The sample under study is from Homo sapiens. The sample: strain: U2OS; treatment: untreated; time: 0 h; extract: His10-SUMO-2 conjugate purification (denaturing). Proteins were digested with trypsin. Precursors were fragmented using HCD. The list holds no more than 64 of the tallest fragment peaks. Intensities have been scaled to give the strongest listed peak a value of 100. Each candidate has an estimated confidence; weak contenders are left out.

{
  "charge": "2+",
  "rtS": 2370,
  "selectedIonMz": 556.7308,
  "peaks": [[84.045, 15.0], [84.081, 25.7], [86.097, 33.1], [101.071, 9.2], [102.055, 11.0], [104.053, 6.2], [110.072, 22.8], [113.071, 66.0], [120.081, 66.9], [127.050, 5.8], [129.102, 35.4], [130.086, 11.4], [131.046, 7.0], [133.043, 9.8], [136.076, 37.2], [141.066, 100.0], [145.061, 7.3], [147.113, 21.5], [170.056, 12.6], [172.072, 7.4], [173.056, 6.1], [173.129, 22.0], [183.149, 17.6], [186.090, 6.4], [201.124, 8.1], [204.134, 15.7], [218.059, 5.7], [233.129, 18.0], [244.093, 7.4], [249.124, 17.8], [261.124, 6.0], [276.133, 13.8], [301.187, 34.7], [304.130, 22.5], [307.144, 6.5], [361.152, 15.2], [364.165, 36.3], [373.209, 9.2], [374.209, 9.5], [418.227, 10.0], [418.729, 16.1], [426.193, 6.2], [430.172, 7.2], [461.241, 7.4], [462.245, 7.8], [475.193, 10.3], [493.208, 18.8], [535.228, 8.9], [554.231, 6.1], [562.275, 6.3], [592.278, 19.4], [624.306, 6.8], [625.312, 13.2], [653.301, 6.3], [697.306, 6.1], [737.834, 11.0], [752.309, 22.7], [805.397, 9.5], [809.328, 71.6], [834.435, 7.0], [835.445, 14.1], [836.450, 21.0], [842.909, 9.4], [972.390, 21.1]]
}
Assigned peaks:
147.113,y1 +K
204.134,y2 +G
364.165,y3 +C(cam)
493.208,y4 +E
592.278,y5 +V
752.309,y6 +C(cam)
809.328,y7 +G
972.390,y8 +Y
141.066,b1 +(carb)-P
304.130,b2 +Y
361.152,b3 +G
129.102,y1-H2O
130.086,y1-NH3
475.193,y4-H2O
113.071,a1
276.133,a2
218.059,int GC(cam)
84.045,Imm-E-H2O
84.081,Imm-K-NH3
102.055,Imm-E
133.043,Imm-C(cam)
136.076,Imm-Y
Top candidate: (carb)-PYGC(cam)VEC(cam)GK
Confidence: 99%
Alternative assignments: -
PTMs: carbamylation on the N-terminus, carbamidomethylation on C4 and carbamidomethylation on C7
Chemical formula: C45H69N13O16S2
Monoisotopic mass: 1111.4427 Da
Precursor error: +3.9 ppm
Backbone bonds with an ion: 8 of 8
Protein match: Zinc finger protein 24 (ZNF24, P17028)
Organism: Homo sapiens
Precursor neutral mass: 1111.447 Da
Order taken from the database: none